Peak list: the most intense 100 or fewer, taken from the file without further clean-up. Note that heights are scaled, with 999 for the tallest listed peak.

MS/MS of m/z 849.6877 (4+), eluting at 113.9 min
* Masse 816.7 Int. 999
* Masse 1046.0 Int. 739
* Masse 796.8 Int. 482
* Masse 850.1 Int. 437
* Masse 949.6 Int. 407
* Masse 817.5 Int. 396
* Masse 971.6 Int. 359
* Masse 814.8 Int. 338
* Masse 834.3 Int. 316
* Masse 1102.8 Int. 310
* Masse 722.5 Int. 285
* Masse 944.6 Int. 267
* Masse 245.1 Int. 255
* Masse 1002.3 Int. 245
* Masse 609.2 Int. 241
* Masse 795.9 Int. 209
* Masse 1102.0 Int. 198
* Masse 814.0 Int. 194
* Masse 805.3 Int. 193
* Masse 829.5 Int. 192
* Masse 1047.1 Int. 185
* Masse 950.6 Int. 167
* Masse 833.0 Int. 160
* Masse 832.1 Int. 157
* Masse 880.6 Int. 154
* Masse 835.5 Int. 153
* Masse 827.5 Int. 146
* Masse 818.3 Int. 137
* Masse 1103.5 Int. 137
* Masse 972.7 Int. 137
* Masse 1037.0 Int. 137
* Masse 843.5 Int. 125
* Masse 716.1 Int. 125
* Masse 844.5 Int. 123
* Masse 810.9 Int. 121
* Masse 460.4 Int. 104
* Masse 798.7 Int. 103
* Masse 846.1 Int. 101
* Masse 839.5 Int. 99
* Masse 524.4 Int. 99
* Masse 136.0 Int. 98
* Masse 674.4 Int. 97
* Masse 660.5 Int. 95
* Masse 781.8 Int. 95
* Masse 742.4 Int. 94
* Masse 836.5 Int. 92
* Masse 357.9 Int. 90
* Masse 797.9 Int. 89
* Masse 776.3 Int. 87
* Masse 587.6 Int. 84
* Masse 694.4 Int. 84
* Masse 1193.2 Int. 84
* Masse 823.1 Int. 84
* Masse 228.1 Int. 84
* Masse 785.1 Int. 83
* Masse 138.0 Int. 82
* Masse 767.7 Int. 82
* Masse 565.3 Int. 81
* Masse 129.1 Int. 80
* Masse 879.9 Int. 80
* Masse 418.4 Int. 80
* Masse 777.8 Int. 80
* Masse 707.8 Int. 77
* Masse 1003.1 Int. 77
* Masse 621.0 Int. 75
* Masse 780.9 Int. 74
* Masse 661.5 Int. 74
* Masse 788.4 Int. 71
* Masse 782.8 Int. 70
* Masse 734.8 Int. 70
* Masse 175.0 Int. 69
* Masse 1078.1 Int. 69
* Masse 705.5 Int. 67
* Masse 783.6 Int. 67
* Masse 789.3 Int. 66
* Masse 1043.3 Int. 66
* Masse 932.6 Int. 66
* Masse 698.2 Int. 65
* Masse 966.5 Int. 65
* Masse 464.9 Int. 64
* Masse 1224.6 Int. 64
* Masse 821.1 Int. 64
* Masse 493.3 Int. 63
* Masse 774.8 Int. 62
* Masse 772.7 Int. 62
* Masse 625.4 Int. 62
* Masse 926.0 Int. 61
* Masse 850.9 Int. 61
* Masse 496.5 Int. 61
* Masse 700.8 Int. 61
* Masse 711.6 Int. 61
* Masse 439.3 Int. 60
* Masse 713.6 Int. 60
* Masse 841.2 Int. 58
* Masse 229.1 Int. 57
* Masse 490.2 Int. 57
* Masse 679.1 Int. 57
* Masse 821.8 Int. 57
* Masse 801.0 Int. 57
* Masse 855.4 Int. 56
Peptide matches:
#1 VPNQGIIINPM[Oxidation]LSDETNIC[Carbamidomethyl]NGKPVDGLTTLR (90%)
#2 VPNQGIIINP[Oxidation]MLSDETNIC[Carbamidomethyl]NGKPVDGLTTLR (10%)
Chemical formula: C144H243N41O49S2 | Calculated mass: 3394.7225 Da | Mass error: -0.2 ppm | Backbone bonds with an ion: 16 of 30 | From protein: Proteoglycan 4 (PRG4, Q92954) | Location: 1128-1158 | Stretches of unproven order: V1-Q4, P10-M11, L12-S13, C19-K22, P23-D25, G26-L27, T28-R31
Matched peaks (first sequence):
y4	490.2
y6 +GL	660.5
y9 +PVD	971.6
y13 2+	716.1
y14 2+ +I	772.7
y15 2+ +N	829.5
y16 2+ +T	879.9
y17 2+ +E	944.6
y18 2+ +D	1002.3
y20 2+ +LS	1102.0
y22 3+ +PM[Oxidation]	816.7
b4	439.3
b5 +G	496.5
b6 +I	609.2
b7 +I	722.5
b8 +I	835.5
b9 +N	949.6
b7-NH3	705.5
b9-NH3	932.6
a7	694.4
b8 isotope	836.5
b9 isotope	950.6
y9 isotope	972.7

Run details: Sample from Homo sapiens. Sample details: material: neuron-derived exosomes from blood plasma; extract: L1CAM immunocapture, S-trap tryptic digest. Enzyme used for proteolysis: trypsin. Peptides were fragmented with HCD and the spectra were recorded on Orbitrap Fusion. Expect fragment mass errors of up to 0.5 m/z.